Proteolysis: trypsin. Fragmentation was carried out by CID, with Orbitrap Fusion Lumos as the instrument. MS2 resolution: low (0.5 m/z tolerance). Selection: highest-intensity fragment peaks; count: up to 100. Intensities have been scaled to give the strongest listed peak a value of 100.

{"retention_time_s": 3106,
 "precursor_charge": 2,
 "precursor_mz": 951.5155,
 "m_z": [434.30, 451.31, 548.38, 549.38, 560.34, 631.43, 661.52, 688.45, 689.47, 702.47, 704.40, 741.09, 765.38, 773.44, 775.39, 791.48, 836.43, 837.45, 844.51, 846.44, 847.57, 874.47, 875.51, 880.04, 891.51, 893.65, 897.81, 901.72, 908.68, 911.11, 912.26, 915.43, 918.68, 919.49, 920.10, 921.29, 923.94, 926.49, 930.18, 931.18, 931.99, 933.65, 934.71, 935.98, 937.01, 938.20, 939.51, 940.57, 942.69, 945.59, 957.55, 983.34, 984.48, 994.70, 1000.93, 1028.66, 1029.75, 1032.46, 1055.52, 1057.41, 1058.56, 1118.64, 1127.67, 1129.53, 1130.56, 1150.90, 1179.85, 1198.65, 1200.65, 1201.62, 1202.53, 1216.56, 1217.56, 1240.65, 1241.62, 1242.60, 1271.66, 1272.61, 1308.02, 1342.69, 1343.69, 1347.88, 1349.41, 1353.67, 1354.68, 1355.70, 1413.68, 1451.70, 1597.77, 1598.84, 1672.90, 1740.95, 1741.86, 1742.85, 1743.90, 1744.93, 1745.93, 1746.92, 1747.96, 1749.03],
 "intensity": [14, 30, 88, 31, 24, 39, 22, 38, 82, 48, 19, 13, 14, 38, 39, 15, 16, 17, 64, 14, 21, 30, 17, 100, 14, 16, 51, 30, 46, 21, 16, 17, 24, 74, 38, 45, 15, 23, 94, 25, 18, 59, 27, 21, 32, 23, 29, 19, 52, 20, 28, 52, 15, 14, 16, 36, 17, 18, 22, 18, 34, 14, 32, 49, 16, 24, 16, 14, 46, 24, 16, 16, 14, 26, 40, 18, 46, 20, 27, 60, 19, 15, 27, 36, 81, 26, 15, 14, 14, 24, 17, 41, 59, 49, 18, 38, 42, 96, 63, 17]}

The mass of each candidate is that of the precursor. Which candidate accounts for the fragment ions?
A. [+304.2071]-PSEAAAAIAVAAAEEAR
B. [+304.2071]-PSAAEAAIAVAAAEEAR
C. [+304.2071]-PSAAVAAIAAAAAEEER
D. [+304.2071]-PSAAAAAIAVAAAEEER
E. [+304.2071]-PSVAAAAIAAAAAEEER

(D)
Match counts for b and y ions: 3 for A, 6 for B, 11 for C, 20 for D and 7 for E.

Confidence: near certain, 99%
Marked peaks:
mz,ion
844.51,b(7)
1342.69,y(14)
942.69,parent-H2O^2
1129.53,y(11)
702.47,b(5)
1200.65,y(12)
1271.66,y(13)
631.43,b(4)
775.39,y(7)
773.44,b(6)
1028.66,b(9)
1058.56,y(10)
1127.67,b(10)
874.47,y(8)
939.51,b(8)-H2O
957.55,b(8)
560.34,b(3)
1201.62,y(12) M+1
1598.84,b(15)
1272.61,y(13) M+1
945.59,y(9)
704.40,y(6)
1343.69,y(14) M+1
940.57,b(8)-H2O M+1
1029.75,b(9) M+1
875.51,y(8) M+1
1130.56,y(11) M+1
1413.68,y(15)
1198.65,b(11)